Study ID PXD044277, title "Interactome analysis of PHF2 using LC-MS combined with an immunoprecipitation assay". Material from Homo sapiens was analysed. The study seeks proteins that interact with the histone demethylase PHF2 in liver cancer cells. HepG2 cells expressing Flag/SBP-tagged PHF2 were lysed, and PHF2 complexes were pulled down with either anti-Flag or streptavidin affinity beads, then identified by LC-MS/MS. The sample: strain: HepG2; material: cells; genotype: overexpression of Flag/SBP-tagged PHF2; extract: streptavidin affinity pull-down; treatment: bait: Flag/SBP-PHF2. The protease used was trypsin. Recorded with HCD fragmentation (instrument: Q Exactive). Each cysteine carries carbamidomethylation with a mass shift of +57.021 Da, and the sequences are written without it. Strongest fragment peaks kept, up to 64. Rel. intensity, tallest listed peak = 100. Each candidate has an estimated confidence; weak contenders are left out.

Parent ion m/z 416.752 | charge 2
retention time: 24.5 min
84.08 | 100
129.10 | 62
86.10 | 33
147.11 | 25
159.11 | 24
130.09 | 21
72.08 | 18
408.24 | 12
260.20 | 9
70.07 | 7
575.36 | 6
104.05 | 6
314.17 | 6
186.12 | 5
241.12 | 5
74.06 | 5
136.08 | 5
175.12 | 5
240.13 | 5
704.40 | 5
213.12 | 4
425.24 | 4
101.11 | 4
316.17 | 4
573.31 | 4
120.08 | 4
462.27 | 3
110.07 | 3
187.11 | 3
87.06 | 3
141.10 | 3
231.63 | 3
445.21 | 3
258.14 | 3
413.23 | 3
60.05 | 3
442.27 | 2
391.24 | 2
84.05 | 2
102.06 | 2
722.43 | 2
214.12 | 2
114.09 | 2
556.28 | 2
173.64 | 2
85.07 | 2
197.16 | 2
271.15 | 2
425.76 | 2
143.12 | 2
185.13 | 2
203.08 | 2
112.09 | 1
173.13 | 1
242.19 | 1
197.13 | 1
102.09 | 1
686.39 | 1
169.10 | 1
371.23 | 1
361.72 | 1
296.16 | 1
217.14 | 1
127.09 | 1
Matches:
  KEIAMIK, 0.99
Observed mass: 831.489 Da
Peak labels: 147.11 (y1 +K); 260.20 (y2 +I); 391.24 (y3 +M); 462.27 (y4 +A); 575.36 (y5 +I); 704.40 (y6 +E); 258.14 (b2 +KE); 371.23 (b3 +I); 442.27 (b4 +A); 573.31 (b5 +M); 686.39 (b6 +I); 129.10 (y1-H2O); 130.09 (y1-NH3); 242.19 (y2-H2O); 240.13 (b2-H2O); 241.12 (b2-NH3); 425.24 (b4-NH3); 213.12 (b4-NH3++); 556.28 (b5-NH3); 101.11 (a1); 408.24 (precursor-NH3++); 296.16 (int. EIA-H2O); 314.17 (int. EIA); 316.17 (int. IAM); 445.21 (int. EIAM); 84.05 (E-H2O immonium); 84.08 (K-NH3 immonium); 86.10 (L/I immonium); 102.06 (E immonium); 104.05 (M immonium)